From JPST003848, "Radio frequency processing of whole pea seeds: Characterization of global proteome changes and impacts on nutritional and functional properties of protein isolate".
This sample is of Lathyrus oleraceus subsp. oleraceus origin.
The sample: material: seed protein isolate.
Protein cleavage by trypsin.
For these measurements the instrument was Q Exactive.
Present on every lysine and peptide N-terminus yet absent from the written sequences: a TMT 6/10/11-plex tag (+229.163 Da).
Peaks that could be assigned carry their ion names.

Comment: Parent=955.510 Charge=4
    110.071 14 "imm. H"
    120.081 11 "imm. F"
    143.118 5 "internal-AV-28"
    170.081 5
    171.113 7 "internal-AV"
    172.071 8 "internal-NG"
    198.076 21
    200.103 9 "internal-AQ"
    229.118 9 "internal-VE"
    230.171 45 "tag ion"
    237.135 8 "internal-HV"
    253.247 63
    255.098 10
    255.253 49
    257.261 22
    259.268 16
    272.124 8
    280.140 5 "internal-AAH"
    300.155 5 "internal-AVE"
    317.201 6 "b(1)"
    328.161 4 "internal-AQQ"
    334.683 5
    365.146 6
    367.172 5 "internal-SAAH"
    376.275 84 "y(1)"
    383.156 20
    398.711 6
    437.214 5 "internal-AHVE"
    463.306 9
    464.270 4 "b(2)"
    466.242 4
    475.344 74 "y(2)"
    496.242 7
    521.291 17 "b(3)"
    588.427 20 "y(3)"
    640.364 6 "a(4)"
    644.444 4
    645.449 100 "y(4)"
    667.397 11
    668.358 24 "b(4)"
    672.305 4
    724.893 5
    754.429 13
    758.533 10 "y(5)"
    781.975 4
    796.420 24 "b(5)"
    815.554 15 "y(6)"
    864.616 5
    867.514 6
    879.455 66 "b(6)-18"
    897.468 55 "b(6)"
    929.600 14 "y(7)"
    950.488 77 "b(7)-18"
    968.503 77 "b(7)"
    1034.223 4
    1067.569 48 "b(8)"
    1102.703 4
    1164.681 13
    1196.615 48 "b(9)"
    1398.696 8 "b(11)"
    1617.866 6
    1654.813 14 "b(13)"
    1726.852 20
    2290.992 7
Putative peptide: SFGFQTAVEMAQQAISAAHVEAESAVNGIGLVK [0.99]
PTMs: only the fixed ones; Monoisotopic mass: 3818.0079 Da; Explained intensity: 72%; Bond coverage: 18 of 32; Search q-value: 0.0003; Precursor neutral mass: 3818.011 Da; Stretches of unproven order: M10-A11, A14-V26